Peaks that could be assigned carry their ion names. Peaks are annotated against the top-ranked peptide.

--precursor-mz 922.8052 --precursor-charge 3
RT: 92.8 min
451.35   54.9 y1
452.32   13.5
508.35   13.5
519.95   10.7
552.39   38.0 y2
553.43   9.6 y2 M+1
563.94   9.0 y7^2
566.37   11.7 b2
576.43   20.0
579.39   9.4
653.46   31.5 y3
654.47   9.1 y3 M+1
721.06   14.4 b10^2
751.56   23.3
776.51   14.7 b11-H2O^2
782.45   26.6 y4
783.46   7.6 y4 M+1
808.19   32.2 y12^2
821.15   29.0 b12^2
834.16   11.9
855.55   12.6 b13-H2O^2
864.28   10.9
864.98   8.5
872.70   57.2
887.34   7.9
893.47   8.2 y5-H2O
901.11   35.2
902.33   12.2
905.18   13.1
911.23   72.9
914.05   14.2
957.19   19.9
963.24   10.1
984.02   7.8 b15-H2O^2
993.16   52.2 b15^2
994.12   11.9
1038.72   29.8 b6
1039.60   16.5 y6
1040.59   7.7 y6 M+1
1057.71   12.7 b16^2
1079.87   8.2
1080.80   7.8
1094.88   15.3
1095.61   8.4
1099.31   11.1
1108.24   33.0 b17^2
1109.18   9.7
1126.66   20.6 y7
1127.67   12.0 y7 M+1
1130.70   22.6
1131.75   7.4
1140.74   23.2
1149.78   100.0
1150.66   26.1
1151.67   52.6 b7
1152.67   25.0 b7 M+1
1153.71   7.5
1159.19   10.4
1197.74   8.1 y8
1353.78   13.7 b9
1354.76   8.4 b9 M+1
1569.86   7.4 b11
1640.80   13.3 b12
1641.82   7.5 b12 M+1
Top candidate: [TMTpro]-FNPFDLISDSEASQEETTK[TMTpro]
Match probability: 0.99
Not ruled out: none
Calculated mass: 2765.3893 Da
Matched intensity: 50%
Backbone bonds with an ion: 12 of 18
Residues the ladder does not order: F1-N2, P3-L6, S8-D9, Q14-E15

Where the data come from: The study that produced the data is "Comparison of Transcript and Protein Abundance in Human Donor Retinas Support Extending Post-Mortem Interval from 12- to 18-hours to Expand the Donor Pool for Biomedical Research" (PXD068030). The sample analysed here came from Homo sapiens. Experimental condition: material: retina (macular punch inferior to fovea); mixed in multiplex: post-mortem interval 12 h and 18 h, 7 donors; fraction: high pH fraction 29% acetonitrile. The proteins had been digested by trypsin. Measured on Orbitrap Eclipse (CID). MS2 resolution: low (0.5 m/z tolerance).